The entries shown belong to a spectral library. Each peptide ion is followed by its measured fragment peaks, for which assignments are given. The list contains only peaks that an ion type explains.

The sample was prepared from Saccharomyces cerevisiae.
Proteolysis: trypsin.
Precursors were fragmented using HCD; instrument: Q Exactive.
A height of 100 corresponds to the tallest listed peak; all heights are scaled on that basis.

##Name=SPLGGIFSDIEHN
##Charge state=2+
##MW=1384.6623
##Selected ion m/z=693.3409
n,ProductMz,Relative (%),label
1,110.072,40,imm. H
2,120.081,45,imm. F
3,133.061,15,y1
4,157.097,66,a2
5,185.092,87,b2
6,211.144,13,int(PL)
7,228.135,13,int(LGG)
8,270.119,47,y2
9,280.166,24,b3-18
10,298.176,28,b3
11,355.198,22,b4
12,399.163,18,y3
13,412.217,21,b5
14,497.308,36,a6
15,525.302,24,b6
16,649.829,38,y12^2
17,714.303,31,y6
18,861.373,68,y7
19,956.448,20,y8-18
20,974.453,23,y8
21,1031.482,34,y9
22,1088.506,100,y10
23,1201.589,38,y11
Confidence in the match: 0.99

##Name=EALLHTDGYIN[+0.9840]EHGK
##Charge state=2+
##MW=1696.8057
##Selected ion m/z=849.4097
n,ProductMz,Relative (%),label
1,201.087,23,b2
2,204.134,19,y2
3,251.150,11,int(LH)
4,314.172,37,b3
5,341.193,35,y3
6,452.226,11,y4-18
7,470.236,36,y4
8,536.320,15,a5
9,564.315,23,b5
10,585.262,34,y5
11,627.280,20,y11-18^2
12,636.287,31,y11^2
13,665.359,10,b6
14,683.822,9,y12-18^2
15,692.827,19,y12^2
16,698.344,9,y6
17,747.844,12,b13^2
18,776.359,12,b14^2
19,780.386,13,b7
20,840.406,100,parent-18^2
21,918.436,23,y8
22,1000.469,10,b9
23,1033.449,18,y9
24,1113.571,19,b10
25,1134.507,47,y10
26,1228.580,17,b11
27,1253.547,9,y11-18
28,1271.565,40,y11
29,1357.630,11,b12
Confidence in the match: 0.99